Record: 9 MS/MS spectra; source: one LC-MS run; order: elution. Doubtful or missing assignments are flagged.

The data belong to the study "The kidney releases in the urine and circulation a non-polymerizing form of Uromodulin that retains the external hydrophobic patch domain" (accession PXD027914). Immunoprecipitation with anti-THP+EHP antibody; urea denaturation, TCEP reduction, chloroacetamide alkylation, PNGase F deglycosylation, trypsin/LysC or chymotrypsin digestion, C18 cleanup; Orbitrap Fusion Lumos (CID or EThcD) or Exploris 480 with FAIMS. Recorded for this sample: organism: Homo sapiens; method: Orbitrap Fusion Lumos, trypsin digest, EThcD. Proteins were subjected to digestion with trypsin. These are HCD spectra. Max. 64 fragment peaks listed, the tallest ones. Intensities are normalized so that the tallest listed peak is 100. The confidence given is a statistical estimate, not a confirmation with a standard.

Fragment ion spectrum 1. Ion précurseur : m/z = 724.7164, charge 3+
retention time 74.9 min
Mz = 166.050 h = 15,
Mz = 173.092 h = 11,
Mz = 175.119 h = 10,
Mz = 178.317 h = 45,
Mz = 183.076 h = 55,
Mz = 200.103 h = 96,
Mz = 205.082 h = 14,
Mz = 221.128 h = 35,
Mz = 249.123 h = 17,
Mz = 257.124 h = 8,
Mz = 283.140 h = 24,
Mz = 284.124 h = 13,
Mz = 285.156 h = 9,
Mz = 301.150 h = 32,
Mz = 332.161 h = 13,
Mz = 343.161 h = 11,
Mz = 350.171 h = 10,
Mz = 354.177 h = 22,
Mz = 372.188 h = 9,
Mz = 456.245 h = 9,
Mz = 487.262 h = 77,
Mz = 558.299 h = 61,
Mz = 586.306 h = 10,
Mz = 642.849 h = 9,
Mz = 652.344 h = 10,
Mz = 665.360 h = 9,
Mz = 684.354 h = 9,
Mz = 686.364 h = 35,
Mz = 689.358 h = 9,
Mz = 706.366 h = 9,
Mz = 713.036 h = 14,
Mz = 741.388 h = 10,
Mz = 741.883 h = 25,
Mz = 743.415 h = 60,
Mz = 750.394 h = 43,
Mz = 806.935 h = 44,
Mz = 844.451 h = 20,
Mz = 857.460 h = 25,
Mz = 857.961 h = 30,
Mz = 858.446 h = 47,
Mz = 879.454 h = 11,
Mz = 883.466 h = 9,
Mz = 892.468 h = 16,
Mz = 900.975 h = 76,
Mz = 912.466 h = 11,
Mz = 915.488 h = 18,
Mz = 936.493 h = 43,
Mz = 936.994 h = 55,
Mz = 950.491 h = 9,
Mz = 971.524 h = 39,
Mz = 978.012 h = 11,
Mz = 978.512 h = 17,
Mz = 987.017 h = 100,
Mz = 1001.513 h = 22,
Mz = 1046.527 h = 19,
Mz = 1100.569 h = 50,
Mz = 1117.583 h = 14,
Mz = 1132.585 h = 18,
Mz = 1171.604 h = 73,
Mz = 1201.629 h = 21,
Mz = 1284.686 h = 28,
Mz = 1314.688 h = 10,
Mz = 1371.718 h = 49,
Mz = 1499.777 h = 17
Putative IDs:
#1 AQTASTLQSLAELDGKAPTNR - confident, 99%
Ions assigned:
y19^2	987.017
b2	200.103
y4	487.262
y17^2	900.975
y11	1171.604
y5	558.299
y7	743.415
b2-NH3	183.076
y18^2 isotope	936.994
y10	1100.569
y13	1371.718
y8	858.446
y15^2	806.935
y18^2	936.493
y14^2	750.394
y9	971.524
y13^2	686.364
b3	301.150
y16^2 isotope	857.961
y12	1284.686
y14-NH3^2	741.883
y16^2	857.460
b3-H2O	283.140
b4-H2O	354.177
y19-NH3^2	978.512
y14	1499.777
y17-NH3^2	892.468
b3-NH3	284.124
y19-H2O^2	978.012
internal TA	173.092
y1	175.119
y14-H2O^2	741.388
b13	1314.688
y11^2	586.306
y12^2	642.849
b4	372.188

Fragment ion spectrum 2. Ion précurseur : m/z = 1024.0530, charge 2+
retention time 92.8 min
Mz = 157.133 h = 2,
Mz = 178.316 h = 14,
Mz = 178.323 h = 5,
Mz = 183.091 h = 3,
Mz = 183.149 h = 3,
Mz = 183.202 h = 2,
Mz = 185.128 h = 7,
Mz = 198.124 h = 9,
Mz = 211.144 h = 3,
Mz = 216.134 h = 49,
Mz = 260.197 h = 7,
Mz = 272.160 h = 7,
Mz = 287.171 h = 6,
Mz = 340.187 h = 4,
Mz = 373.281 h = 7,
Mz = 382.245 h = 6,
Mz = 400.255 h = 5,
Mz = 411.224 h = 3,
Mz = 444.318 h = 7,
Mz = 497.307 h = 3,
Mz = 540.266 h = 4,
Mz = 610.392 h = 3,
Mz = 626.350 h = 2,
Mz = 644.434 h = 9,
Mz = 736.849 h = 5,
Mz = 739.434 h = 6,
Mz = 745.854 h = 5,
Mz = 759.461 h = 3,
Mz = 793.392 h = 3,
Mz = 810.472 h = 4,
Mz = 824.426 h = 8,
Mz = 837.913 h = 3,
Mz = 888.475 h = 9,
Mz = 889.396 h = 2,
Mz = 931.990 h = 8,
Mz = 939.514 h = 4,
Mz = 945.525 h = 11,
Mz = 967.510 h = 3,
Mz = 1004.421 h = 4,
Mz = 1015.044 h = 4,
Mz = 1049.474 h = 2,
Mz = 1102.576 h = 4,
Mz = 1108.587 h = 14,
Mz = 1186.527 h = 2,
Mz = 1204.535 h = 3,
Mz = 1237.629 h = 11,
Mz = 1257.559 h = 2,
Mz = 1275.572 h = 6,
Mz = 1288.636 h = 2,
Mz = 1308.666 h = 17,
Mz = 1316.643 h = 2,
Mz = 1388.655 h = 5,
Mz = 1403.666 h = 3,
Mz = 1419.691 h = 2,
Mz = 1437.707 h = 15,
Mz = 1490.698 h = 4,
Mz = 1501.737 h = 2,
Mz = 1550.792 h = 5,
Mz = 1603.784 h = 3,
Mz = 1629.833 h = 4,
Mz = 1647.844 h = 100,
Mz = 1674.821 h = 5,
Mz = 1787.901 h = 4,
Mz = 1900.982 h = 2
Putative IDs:
#1 LASKPIEAEYGEDSLALLK - confident, 99%
Ions assigned:
y15	1647.844
internal SK	216.134
y12	1308.666
y13	1437.707
y10	1108.587
y11	1237.629
y9	945.525
internal SK-H2O	198.124
y6	644.434
y16^2	888.475
y15^2	824.426
y17^2	931.990
y2	260.197
b3	272.160
y4	444.318
b2	185.128
y3	373.281
b7	739.434
b4-H2O	382.245
internal ASK	287.171
y14	1550.792
b14-H2O^2	736.849
b16	1674.821
b4	400.255
b14^2	745.854
b10	1102.576
b9	939.514
internal PIE	340.187
b17	1787.901
parent-H2O^2	1015.044
b8	810.472
y15-H2O	1629.833
internal PIEAE	540.266
b14	1490.698
b13	1403.666
internal PI-CO	183.149
b6	610.392
b15	1603.784
b16^2	837.913
internal PIEA	411.224
b15-H2O^2	793.392
internal PI	211.144
y7	759.461
y18^2	967.510
b5	497.307
y13-H2O	1419.691
a2	157.133
b18	1900.982
b12	1288.636

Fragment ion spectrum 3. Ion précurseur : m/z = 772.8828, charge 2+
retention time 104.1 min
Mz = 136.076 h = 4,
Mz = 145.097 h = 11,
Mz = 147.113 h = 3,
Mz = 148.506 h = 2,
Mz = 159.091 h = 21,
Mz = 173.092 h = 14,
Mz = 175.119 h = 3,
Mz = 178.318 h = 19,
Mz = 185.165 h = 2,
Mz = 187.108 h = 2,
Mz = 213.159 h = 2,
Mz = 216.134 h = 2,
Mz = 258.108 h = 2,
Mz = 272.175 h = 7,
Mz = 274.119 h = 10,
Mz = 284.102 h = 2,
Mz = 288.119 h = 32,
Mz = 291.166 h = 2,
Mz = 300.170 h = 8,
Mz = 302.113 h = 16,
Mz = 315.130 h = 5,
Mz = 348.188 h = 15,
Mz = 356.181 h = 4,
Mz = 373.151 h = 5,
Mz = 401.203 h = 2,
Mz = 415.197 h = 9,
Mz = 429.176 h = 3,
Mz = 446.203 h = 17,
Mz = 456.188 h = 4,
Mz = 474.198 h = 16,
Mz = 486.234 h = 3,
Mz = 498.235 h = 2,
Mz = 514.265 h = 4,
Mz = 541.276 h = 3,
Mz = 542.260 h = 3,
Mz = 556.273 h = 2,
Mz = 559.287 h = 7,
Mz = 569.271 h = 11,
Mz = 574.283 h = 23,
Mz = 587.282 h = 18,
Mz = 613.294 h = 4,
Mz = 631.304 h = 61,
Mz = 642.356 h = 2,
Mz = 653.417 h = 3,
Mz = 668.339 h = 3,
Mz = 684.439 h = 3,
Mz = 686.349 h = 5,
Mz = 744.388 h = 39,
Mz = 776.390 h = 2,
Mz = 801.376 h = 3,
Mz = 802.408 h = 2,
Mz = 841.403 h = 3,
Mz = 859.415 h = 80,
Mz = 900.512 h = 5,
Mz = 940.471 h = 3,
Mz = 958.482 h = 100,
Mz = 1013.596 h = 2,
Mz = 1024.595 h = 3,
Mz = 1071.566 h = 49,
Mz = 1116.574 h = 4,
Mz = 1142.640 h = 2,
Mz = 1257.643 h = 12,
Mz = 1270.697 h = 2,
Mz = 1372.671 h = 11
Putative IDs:
#1 TADWLVDLGPEGGSK - possible, 50%
#2 TADWIVDLGPEGGSK - possible, 50%
Ions assigned for the leading candidate:
y10	958.482
y9	859.415
y7	631.304
y11	1071.566
y8	744.388
b3	288.119
y6	574.283
imm(W)	159.091
b5	587.282
a4	446.203
internal DW	302.113
b4	474.198
y4	348.188
b2	173.092
y12	1257.643
a2	145.097
b5-H2O	569.271
y13	1372.671
internal DW-CO	274.119
internal DWL	415.197
internal WL	300.170
a5	559.287
internal WL-CO	272.175
internal ADW	373.151
b6	686.349
internal DWLV	514.265
b4-H2O	456.188
y7-H2O	613.294
y10-H2O	940.471
b6-H2O	668.339
y9-H2O	841.403
y1	147.113
internal ADWL	486.234
b7	801.376
internal LV	213.159
internal LV-CO	185.165
y3	291.166
y2-H2O	216.134
y6-H2O	556.273

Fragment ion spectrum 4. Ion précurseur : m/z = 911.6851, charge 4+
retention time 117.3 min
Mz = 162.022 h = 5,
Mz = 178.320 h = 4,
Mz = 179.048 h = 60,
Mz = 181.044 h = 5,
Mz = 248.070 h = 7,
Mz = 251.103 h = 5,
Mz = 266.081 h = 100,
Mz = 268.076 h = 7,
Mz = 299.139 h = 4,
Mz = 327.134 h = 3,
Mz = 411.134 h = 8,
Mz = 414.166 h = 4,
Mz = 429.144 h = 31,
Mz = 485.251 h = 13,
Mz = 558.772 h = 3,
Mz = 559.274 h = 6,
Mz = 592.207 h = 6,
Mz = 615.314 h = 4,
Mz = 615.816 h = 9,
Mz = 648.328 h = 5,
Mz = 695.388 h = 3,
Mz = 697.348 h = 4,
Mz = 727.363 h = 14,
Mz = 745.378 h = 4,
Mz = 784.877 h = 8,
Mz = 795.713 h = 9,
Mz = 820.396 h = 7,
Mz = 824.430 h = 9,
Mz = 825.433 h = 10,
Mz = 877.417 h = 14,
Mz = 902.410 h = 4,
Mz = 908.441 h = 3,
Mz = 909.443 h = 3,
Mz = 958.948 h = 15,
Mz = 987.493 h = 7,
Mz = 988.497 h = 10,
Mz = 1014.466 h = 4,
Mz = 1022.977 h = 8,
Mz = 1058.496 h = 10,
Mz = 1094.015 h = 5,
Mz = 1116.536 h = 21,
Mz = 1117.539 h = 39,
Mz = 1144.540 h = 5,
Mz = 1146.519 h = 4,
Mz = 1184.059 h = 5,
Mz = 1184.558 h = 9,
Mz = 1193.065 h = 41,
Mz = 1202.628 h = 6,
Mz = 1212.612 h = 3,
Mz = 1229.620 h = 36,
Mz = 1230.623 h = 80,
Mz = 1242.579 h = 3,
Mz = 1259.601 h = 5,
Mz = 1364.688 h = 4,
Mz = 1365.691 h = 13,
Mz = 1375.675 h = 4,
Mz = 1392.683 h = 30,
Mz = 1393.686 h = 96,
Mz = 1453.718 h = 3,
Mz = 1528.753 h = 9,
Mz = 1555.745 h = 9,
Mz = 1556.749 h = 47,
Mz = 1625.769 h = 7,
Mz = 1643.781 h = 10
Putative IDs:
#1 GSNQGGVFDLGNLPTAAQYNADGTPNSGVYYRPSR - probable, 90%
Ions assigned:
y22^2	1193.065
y17^2	958.948
y13^2	727.363
y16^2	877.417
y19^2	1058.496
y22^3	795.713
b16	1528.753
y22-NH3^2	1184.558
y14^2	784.877
y18^2	1022.977
y15^2	820.396
y21^2	1144.540
y20^2	1094.015
y11^2	648.328
b13	1259.601
y22-H2O^2	1184.059
b11-H2O	1014.466
b12	1146.519
b13-NH3	1242.579
y13	1453.718
Likely also present: TFVHPLEYELYYSC(cam) [z=2] - y1 179.048, y2 266.081, y3 429.144, b4 485.251, y4 592.207, b6 695.388, b7 824.430, b8 987.493, b9 1116.536, b10 1229.620, b11 1392.683, b12 1555.745

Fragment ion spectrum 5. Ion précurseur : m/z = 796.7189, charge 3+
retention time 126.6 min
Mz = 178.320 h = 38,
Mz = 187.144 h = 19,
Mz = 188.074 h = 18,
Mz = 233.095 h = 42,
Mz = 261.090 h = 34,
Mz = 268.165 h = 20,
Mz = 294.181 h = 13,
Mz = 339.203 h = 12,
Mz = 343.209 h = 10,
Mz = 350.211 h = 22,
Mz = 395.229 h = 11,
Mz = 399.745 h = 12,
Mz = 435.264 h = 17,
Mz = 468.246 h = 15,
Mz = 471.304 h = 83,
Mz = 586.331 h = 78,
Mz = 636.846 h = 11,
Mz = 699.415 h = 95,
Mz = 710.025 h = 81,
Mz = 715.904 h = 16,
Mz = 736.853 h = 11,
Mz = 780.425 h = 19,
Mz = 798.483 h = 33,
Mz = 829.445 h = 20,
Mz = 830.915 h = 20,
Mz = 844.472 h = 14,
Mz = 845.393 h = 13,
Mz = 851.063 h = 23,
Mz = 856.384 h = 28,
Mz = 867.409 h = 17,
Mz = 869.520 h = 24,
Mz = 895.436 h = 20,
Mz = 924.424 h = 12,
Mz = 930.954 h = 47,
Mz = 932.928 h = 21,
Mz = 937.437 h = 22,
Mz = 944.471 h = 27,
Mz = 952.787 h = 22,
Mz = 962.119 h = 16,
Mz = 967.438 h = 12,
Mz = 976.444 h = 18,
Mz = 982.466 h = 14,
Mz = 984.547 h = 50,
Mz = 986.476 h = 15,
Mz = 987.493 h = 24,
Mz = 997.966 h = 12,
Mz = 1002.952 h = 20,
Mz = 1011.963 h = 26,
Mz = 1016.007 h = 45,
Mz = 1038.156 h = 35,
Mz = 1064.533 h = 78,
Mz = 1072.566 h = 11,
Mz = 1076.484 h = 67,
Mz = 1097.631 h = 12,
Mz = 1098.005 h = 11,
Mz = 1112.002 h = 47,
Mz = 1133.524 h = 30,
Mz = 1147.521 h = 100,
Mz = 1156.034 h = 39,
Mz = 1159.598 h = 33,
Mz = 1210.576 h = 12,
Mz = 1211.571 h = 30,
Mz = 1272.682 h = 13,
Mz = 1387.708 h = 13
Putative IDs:
#1 MEPGLAESWDISKDGLTYTFK - confident, 99%
Ions assigned:
y19^3	710.025
y19^2	1064.533
y16^2	930.954
y18^2	1016.007
a2	233.095
b2	261.090
y10	1159.598
y8	944.471
y17^2	987.493
internal PGL	268.165
y7	829.445
y14^2	830.915
y15^2	895.436
internal PGLAE	468.246
y2	294.181
y12	1387.708
y11	1272.682
internal PGLA	339.203
y3	395.229
y9	1072.566
y11^2	636.846

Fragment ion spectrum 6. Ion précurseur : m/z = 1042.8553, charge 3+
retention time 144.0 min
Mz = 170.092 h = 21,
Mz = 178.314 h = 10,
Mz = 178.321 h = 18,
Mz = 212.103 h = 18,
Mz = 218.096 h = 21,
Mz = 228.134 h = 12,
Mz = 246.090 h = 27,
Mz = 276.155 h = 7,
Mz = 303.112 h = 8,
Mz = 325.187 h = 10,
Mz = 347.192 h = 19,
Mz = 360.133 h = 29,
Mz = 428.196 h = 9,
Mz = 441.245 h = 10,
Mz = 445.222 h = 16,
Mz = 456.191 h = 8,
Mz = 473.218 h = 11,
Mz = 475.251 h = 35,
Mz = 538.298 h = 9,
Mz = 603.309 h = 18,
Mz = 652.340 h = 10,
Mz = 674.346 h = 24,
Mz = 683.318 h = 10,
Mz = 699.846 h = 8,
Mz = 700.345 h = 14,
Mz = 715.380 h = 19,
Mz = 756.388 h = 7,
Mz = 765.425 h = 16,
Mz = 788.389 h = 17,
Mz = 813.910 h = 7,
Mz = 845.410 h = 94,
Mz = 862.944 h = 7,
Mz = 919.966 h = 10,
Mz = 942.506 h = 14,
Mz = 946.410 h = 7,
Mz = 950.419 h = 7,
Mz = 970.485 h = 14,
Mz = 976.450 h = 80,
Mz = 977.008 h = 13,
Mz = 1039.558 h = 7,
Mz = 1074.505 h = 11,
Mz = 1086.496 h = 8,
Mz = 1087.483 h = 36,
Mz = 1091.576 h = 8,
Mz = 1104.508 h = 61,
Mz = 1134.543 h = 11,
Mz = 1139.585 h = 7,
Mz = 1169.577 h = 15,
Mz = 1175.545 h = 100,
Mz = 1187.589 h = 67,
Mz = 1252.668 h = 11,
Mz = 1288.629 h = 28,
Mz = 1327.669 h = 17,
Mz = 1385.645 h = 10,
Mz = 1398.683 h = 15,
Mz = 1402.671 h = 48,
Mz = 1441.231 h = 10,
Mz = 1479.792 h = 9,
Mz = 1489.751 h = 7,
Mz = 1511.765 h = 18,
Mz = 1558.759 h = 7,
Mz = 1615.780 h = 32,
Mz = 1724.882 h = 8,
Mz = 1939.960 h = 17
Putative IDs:
#1 NMGGLGGLMDKLPNIGGVNLAQMGNAQGAAEK - confident, 99%
Ions assigned:
y12	1175.545
y9	845.410
y10	976.450
b12	1187.589
y11	1104.508
y14	1402.671
y11-NH3	1087.483
y5	475.251
y17	1615.780
b4	360.133
y13	1288.629
b2	246.090
y7	674.346
a2	218.096
y3	347.192
y6	603.309
internal PN	212.103
b15	1511.765
y27^2	1327.669
y8	788.389
y20	1939.960
a5	445.222
b14	1398.683
b12-H2O	1169.577
y20^2	970.485
b8	700.345
internal NI	228.134
b5	473.218
b11	1074.505
internal LPN	325.187
y30^2	1441.231
b8-NH3	683.318
y14-NH3	1385.645
b19^2	919.966
internal PNIGGV	538.298
b3	303.112
y11-H2O	1086.496
b14^2	699.846
b18	1724.882
b5-NH3	456.191
b10	946.410
b15^2	756.388
b18^2	862.944
y16	1558.759
y2	276.155
y23-H2O^2	1139.585

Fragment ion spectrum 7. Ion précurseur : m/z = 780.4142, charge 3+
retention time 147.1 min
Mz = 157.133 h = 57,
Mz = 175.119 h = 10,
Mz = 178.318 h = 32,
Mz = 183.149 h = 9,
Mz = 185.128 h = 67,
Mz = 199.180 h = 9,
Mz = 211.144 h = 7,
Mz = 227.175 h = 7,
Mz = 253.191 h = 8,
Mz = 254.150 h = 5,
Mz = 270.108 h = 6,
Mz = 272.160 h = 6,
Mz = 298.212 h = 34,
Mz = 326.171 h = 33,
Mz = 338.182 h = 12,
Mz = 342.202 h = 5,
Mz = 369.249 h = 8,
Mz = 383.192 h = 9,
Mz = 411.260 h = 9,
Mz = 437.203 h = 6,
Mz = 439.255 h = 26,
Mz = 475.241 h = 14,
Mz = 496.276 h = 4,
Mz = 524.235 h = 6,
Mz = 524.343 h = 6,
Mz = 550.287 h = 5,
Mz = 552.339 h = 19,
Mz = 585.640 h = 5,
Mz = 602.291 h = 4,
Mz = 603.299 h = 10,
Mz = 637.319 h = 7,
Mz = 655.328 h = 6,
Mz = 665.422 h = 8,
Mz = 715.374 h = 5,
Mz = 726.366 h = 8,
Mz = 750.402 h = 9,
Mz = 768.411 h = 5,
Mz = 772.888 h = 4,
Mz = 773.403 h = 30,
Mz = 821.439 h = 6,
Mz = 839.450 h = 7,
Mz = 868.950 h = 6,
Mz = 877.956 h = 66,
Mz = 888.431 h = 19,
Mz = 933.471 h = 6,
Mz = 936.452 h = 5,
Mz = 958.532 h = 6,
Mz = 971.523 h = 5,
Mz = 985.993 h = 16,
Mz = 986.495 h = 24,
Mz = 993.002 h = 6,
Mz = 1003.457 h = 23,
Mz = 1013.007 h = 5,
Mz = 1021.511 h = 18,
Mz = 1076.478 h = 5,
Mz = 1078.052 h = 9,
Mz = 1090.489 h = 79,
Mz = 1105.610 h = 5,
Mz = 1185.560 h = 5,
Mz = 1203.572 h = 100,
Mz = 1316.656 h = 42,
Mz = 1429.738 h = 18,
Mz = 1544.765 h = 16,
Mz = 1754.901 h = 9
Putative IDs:
#1 ALLASEPLDLILSDDGLQHYR - confident, 99%
Ions assigned:
y10	1203.572
y9	1090.489
b2	185.128
y15^2	877.956
a2	157.133
y11	1316.656
b3	298.212
internal PLD	326.171
y6	773.403
internal PLDL	439.255
y17^2 isotope	986.495
y8	1003.457
y7	888.431
internal PLDLI	552.339
y18^2	1021.511
y12	1429.738
y17^2	985.993
y13	1544.765
y3	475.241
y2	338.182
y4	603.299
y1	175.119
y15	1754.901
internal LL-CO	199.180
y19^2	1078.052
internal PL-CO	183.149
internal PLDLIL	665.422
b4	369.249
internal LL	227.175
internal PL	211.144
internal LAS	272.160
y16-H2O^2	933.471
y15-H2O^2	868.950
y18-NH3^2	1013.007
y12^2	715.374
internal LAS-H2O	254.150
internal LDL	342.202
y10-H2O	1185.560
y10^2	602.291
y13^2	772.888

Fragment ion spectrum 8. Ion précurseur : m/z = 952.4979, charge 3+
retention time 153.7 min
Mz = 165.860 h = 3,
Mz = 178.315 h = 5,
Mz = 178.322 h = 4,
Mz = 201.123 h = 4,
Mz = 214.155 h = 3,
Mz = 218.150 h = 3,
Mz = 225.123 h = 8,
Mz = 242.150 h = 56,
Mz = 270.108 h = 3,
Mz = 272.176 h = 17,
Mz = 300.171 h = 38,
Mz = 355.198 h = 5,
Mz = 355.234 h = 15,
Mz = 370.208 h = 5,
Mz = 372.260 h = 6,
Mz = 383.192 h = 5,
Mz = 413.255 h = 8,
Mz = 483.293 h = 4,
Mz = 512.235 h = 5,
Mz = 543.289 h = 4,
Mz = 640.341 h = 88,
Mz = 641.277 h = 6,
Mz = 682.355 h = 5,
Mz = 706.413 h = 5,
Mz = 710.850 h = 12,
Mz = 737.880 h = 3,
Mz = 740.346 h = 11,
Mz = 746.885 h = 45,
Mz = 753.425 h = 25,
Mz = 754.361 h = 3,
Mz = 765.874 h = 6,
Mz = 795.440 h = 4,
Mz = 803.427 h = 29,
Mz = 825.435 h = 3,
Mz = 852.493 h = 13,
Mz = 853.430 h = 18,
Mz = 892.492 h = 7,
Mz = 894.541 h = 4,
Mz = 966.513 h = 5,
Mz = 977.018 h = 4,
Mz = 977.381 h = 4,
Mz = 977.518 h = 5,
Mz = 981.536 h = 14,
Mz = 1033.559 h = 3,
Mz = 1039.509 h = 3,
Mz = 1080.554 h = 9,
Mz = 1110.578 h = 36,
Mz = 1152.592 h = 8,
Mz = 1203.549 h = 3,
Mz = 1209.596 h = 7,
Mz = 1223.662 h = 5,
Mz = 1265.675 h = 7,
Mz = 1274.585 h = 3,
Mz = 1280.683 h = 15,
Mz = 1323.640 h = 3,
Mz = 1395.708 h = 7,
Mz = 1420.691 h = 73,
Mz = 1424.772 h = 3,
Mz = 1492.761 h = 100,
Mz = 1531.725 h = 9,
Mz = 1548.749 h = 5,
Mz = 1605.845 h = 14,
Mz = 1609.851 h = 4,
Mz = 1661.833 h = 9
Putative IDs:
#1 ISLSC(cam)TQIETLNASTDNIGHILDVIK - possible, 60%
Ions assigned:
y18^2 isotope	977.518
y8	894.541
b2	201.123
y18^2	977.018
y15	1609.851
y13	1424.772
y19^2	1033.559
Likely also present: WLLPDGIEEVLPPEAAR [z=2] - b2 300.171, b3 413.255, y5 543.289, y6 640.341, b6 682.355, y7 753.425, b7 795.440, y8 852.493, y9 981.536, y10 1110.578, b10 1152.592, y11 1223.662, b11 1265.675, y12 1280.683, y13 1395.708, y14 1492.761, y15 1605.845

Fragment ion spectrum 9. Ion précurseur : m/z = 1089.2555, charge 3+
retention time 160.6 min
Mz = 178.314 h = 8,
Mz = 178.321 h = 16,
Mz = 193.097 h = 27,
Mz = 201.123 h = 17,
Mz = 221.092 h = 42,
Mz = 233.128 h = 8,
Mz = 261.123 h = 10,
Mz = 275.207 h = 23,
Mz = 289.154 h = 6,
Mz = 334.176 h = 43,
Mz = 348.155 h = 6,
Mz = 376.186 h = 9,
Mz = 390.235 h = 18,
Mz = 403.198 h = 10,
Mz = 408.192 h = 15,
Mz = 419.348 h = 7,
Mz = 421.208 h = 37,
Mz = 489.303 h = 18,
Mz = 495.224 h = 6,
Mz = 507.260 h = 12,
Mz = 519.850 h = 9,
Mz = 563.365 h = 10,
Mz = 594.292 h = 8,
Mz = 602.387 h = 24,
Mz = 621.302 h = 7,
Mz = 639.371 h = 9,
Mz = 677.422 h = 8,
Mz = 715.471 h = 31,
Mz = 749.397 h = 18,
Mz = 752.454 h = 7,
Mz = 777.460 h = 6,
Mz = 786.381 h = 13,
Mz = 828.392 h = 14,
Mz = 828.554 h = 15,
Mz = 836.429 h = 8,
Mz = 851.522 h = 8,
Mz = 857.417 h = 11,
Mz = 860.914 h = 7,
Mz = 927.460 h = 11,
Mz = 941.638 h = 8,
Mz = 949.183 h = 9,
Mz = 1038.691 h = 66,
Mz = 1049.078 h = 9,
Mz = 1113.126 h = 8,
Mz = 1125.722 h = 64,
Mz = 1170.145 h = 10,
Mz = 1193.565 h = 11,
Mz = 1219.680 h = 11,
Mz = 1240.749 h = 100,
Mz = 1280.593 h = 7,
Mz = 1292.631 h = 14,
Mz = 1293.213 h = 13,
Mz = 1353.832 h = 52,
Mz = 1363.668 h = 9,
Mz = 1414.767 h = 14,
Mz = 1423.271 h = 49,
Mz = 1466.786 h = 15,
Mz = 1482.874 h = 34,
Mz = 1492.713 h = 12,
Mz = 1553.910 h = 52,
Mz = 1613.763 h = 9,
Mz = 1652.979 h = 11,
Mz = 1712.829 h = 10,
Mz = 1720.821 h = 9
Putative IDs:
#1 GYLSPYFVNKPDTMVAELDSPLILLVDKK - confident, 99%
Ions assigned:
y11	1240.749
y9	1038.691
y10	1125.722
y12	1353.832
y14	1553.910
y25^2	1423.271
b3	334.176
b2	221.092
b4	421.208
y13	1482.874
y6	715.471
a2	193.097
y5	602.387
y2	275.207
internal PYFVNK	749.397
y3	390.235
y4	489.303
internal LS	201.123
y26^2	1466.786
internal PYF	408.192
y7	828.554
b7	828.392
y25-NH3^2	1414.767
y23^2	1293.213
internal PYFV	507.260
y22^2	1219.680
b8	927.460
y15	1652.979
y10^2	563.365
b15	1712.829
y21^2	1170.145
b4-H2O	403.198
internal PY	261.123
y19^2	1049.078
b12-H2O	1363.668
y9^2	519.850
b14	1613.763
internal PY-CO	233.128
y12^2	677.422
y8	941.638
y20^2	1113.126
internal PYFVN	621.302
y14^2	777.460
internal SPYF	495.224
internal SPY	348.155